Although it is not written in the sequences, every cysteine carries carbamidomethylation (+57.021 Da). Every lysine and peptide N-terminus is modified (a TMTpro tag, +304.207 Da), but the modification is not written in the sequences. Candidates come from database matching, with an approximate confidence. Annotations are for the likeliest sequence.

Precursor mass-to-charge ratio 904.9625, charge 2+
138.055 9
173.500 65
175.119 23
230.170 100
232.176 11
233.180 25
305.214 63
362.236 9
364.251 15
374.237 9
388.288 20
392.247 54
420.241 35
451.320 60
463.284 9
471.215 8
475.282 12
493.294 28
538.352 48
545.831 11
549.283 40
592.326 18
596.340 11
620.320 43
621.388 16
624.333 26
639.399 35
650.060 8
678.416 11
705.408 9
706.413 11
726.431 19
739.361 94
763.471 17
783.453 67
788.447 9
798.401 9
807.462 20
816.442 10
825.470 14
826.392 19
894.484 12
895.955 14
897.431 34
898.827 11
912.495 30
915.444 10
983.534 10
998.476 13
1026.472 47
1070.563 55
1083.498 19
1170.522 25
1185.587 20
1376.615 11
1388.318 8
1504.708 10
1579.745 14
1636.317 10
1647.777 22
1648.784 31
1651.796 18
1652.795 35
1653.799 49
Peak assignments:
451.320,y1 +K
538.352,y2 +S
639.399,y3 +T
726.431,y4 +S
783.453,y5 +G
912.495,y6 +E
983.534,y7 +A
1070.563,y8 +S
1185.587,y9 +D
392.247,b1 +S
493.294,b2 +T
624.333,b3 +M
739.361,b4 +D
826.392,b5 +S
897.431,b6 +A
1026.472,b7 +E
1083.498,b8 +G
1170.522,b9 +S
621.388,y3-H2O
894.484,y6-H2O
475.282,b2-H2O
364.251,a1
596.340,a3
798.401,a5
998.476,a7
895.955,prec-H2O²⁺
305.214,tag ion
First choice: STMDSAEGSTSK
How sure: 0.99
Monoisotopic mass: 1807.9119 Da; Error: -0.8 ppm; Intensity explained: 53%; Backbone bonds with an ion: 11 of 11; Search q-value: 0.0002; Protein: Coiled coil domain containing 88A (Ccdc88a, A0ABK0LW68); Position in protein: 481-492; Protein's organism: Rattus norvegicus

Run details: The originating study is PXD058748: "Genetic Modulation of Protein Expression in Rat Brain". Taxonomy: Rattus norvegicus. Recorded for this sample: material: whole brain. Digestion was done with trypsin. Measured on Orbitrap Fusion (HCD).